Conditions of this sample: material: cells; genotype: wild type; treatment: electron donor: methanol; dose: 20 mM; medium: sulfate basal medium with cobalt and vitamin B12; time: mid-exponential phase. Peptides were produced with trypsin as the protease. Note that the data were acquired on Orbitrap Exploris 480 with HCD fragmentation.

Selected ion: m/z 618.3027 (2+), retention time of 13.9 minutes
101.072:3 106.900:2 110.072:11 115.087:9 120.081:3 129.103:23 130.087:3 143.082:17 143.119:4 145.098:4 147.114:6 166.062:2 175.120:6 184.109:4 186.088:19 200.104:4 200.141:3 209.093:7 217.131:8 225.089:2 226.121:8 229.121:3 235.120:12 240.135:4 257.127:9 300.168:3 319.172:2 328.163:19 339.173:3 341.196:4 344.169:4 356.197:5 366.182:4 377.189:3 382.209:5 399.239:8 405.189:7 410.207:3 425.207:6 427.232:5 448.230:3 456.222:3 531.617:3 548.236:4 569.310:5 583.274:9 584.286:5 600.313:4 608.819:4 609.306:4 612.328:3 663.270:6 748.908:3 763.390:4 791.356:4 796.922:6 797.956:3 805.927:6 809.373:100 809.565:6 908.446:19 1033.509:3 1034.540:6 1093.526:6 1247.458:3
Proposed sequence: AAGQVPESAYDK (prob. 0.99)
Modified residues: none; Precursor error: +6.4 ppm; Share of listed intensity explained: 65%; Bonds covered: 7 of 11; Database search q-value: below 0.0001; From protein: N-acetylmuramoyl-L-alanine amidase (C3Y92_01470, A0A4P6HXJ6); Position in protein: 43-54; Observed mass: 1234.591 Da; Residues the ladder does not order: P6-E7, S8-A9, Y10-D11
Assignments:
809.373: y7
129.103: y1-H2O
186.088: internal GQ
908.446: y8
328.163: b4
143.082: b2
115.087: a2
583.274: y5
257.127: internal AGQ
399.239: a5
405.189: y7^2+
1093.526: y10
147.114: y1
425.207: y3
663.270: internal PESAYD
427.232: b5
382.209: internal GQVP
356.197: internal AGQV
791.356: y7-H2O
548.236: internal PESAY
609.306: p-H2O^2+
200.104: b3
300.168: a4
101.072: immonium Q
130.087: y1-NH3
410.207: b5-NH3